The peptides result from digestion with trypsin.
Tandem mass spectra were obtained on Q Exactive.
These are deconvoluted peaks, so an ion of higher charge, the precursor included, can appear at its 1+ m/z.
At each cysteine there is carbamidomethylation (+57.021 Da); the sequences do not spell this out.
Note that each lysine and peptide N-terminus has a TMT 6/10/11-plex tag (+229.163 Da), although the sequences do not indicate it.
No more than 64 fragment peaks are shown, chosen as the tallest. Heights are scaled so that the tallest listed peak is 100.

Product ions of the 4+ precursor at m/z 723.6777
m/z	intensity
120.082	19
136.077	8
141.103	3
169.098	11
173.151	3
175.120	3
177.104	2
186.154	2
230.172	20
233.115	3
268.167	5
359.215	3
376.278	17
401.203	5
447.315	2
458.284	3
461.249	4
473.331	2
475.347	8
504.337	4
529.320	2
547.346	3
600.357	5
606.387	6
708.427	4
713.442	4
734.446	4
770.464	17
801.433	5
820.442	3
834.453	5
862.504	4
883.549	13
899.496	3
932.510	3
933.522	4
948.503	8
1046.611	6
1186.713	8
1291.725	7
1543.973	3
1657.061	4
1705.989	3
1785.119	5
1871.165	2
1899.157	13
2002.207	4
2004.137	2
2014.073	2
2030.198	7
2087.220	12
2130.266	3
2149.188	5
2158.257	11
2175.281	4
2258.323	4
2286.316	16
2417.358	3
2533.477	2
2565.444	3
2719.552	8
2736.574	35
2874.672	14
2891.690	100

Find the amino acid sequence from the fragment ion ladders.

In neutral form, the 4+ precursor at m/z 723.6777 has a mass of 2890.682 Da.

y fragments, read from the C-terminus, starting with one water and one proton (19.018):
y1 376.278: +357.260 = K(+229.16)
y2 475.347: +99.069 = V
y3 606.387: +131.040 = M
y4 734.446: +128.059 = Q
y? 862.504: +128.058 = a gap that may be Q, or A + G (this step gives no order)
y? 1705.989: +843.485 = an unassigned stretch
y? 2533.477: +827.488 = an unassigned stretch
Subtracting the last y ion from MH+: 358.21 = E with the terminal +229.16

Start at 1.007 (a proton) and follow the b series from the N-terminus:
b1 359.215: +358.208 = E with the terminal +229.16
b? 1186.713: +827.498 = an unassigned stretch
b? 1543.973: +357.260 = K(+229.16)
b? 1657.061: +113.088 = L/I
b? 1785.119: +128.058 = Q
b? 1899.157: +114.038 = N
b? 2030.198: +131.041 = M
b? 2087.220: +57.022 = G
b? 2158.257: +71.037 = A
b? 2286.316: +128.059 = Q
b? 2417.358: +131.042 = M
Remaining mass between the last b ion and MH+ - H2O: 456.32 = a gap that may be K(+229.16) + V (this step gives no order)

Sequence with mass gaps: E[827.498 Da]KLQNMGAQMVK. Read L as L or I.

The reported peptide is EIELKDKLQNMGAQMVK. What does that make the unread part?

IELK(+229.16)D weighs 827.496, for the gap of 827.498.
Total: 2890.680 Da calculated, 2890.682 Da from the precursor.

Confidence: 99%
Fragment annotation:
2891.690 → precursor
230.172 → tag ion
376.278 → y(1)
2286.316 → b(14)
1899.157 → b(10)
2087.220 → b(12)
2158.257 → b(13)
1186.713 → b(6)
475.347 → y(2)
2030.198 → b(11)
606.387 → y(3)
1785.119 → b(9)
2258.323 → a(14)
862.504 → y(6)
2002.207 → a(11)
1657.061 → b(8)
734.446 → y(4)
2417.358 → b(15)
2130.266 → a(13)
1543.973 → b(7)
359.215 → b(1)
1705.989 → y(11)
2533.477 → y(16)
1871.165 → a(10)